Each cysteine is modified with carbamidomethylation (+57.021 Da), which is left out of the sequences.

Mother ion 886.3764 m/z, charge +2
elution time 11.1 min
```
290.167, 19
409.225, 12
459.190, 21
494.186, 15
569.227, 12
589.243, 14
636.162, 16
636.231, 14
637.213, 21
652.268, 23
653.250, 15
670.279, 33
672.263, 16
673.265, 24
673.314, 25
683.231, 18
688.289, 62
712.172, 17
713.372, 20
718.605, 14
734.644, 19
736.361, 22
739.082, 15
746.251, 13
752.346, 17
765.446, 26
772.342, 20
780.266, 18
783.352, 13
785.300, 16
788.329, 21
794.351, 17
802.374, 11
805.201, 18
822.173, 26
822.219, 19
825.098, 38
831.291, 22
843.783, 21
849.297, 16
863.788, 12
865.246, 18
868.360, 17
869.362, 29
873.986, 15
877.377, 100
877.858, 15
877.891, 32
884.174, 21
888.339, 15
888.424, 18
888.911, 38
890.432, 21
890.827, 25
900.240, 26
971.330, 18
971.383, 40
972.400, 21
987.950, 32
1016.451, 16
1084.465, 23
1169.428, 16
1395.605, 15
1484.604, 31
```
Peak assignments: 670.279 = y5, 785.300 = y6 +D, 971.383 = y7 +W, 1084.465 = y8 +I, 688.289 = b6, 652.268 = y5-H2O, 653.250 = y5-NH3, 569.227 = b5-H2O, 783.352 = b7-H2O, 877.377 = precursor-H2O++, 877.858 = precursor-NH3++
Sequence: ETNNQTIWDEHDNR, 0.85
Molecular formula: C72H106N24O29 | Calculated mass: 1770.7558 Da | Explained intensity: 25% | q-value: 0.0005 | Observed mass: 1770.738 Da | Residues whose order the peaks leave open: E1-T6, E10-R14

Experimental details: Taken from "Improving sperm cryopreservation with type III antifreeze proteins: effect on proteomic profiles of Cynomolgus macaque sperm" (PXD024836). Experimental condition: organism: Macaca fascicularis; material: sperm. Proteolysis was carried out with trypsin. Tandem mass spectra were obtained on timsTOF Pro.